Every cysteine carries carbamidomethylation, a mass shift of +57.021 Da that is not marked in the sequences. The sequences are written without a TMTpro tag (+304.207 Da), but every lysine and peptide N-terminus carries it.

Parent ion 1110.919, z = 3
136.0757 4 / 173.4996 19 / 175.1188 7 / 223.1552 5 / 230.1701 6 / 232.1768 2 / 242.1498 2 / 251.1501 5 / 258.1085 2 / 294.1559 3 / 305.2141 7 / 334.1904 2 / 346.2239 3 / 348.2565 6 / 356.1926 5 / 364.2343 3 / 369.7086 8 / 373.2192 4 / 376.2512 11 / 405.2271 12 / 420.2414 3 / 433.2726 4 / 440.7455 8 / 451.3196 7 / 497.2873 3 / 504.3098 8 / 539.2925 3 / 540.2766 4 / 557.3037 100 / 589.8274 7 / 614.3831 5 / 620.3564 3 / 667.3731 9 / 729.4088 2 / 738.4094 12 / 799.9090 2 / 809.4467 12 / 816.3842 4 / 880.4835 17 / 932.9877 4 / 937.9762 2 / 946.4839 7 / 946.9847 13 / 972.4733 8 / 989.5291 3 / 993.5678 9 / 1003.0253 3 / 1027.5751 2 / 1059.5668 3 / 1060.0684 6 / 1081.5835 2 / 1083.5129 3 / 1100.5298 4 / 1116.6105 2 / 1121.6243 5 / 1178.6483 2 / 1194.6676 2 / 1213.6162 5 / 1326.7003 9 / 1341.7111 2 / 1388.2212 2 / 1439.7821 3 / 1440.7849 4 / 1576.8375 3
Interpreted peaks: imm. Y (136.08); y(1)+ (175.12); HI-CO internal (223.16); LQ internal (242.15); HI internal (251.15); QE internal (258.11); GVH internal (294.16); intact tag (305.21); a(1)+ (348.26); y(3)-NH3+ (356.19); HIL internal (364.23); y(3)+ (373.22); b(1)+ (376.25); b(2)+ (433.27); b(3)+ (504.31); y(5)-H2O+ (539.29); y(5)-NH3+ (540.28); y(5)+ (557.30); b(4)+ (667.37); b(5)+ (738.41); b(6)+ (809.45); y(8)+ (816.38); b(7)+ (880.48); b(16)-NH3++ (937.98); b(16)++ (946.48); b(16)++ iso1 (946.98); y(10)+ (972.47); b(8)+ (993.57); b(17)++ (1003.03); b(18)++ (1059.57); b(18)++ iso1 (1060.07); y(11)-NH3+ (1083.51); y(11)+ (1100.53); b(9)+ (1121.62); b(10)+ (1178.65); y(12)+ (1213.62); y(13)+ (1326.70); b(11)+ (1341.71); y(14)+ (1439.78); y(14)+ iso1 (1440.78); y(15)+ (1576.84)
Candidates, best first:
1. AGAYAAALQGYQEGVHILLQGVSGDPSPTR (confidence 0.99)
Molecular formula: C141[13C]7H233N39[15N]2O46
Explained intensity: 75%
From protein: Sorting nexin-15 (Snx15, Q4V896)
Position in protein: 286-315
Species: Rattus norvegicus
Stretches of unproven order: Q12-V15, G21-V22, S23-D25, P26-S27, P28-T29
Looks chimeric with: DSIFSNLIGQLDYK, 2+, precursor 1111.12. Ions: y(1)+ (451.32); y(2)+ (614.38); b(3)+ (620.36); y(3)+ (729.41); y(6)+ (1027.58); b(7)+ (1081.58); b(8)+ (1194.67)

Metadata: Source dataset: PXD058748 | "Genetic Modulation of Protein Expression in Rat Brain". The sample was sourced from Rattus norvegicus. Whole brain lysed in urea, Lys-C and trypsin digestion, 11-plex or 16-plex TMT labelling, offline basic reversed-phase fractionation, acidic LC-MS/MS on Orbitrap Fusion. The sample: material: whole brain. The digesting enzyme was trypsin. The peptide ions were fragmented by HCD; the mass spectrometer was Orbitrap Fusion.